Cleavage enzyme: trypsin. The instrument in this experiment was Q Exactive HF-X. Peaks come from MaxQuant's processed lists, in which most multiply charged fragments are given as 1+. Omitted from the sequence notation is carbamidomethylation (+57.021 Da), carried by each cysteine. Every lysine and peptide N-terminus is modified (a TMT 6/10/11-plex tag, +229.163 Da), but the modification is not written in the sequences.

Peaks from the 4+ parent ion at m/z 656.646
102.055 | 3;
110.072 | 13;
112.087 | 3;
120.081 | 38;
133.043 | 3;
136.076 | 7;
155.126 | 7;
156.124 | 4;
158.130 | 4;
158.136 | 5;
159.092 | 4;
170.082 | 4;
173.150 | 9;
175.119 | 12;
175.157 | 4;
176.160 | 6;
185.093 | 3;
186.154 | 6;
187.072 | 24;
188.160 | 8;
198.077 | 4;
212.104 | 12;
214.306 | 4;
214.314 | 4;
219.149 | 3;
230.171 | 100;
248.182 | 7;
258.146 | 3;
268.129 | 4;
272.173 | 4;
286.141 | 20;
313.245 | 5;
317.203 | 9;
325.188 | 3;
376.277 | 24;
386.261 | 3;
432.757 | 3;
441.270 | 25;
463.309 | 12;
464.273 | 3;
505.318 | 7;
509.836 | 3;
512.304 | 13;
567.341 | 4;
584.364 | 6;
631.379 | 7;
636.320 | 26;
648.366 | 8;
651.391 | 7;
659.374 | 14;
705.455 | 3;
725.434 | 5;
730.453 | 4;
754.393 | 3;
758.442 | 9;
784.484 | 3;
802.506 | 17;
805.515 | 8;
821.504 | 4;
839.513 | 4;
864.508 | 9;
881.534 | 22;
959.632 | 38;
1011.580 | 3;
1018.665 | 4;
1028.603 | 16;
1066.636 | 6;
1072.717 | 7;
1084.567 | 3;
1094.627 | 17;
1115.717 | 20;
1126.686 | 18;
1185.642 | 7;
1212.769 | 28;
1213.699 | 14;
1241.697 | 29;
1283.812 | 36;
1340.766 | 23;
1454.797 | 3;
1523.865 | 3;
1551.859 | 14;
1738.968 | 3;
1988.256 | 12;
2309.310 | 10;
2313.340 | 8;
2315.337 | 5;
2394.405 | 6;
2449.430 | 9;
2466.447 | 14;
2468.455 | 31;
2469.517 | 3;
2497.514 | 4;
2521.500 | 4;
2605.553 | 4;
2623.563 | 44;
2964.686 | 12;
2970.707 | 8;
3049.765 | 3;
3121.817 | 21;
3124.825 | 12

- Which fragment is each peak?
  y1 +K 376.277; y2 +E 505.318; y4 +PK 959.632; y5 +L 1072.717; y7 +PN 1283.812; y11 1988.256; b1 +S 317.203; b2 +F 464.273; b4 +GD 636.320; b6 +TK 1094.627; b7 +F 1241.697; b8 +V 1340.766; b10 +PN 1551.859; a6 1066.636; a7 1213.699; a10 1523.865; precursor 2623.563; int PNL 325.188; int PKE 584.364; int TKFV 705.455; imm(E) 102.055; imm(F) 120.081; whole tag 230.171

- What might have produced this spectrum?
  SFGDTKFVPNLPKEK
Conf.: 99%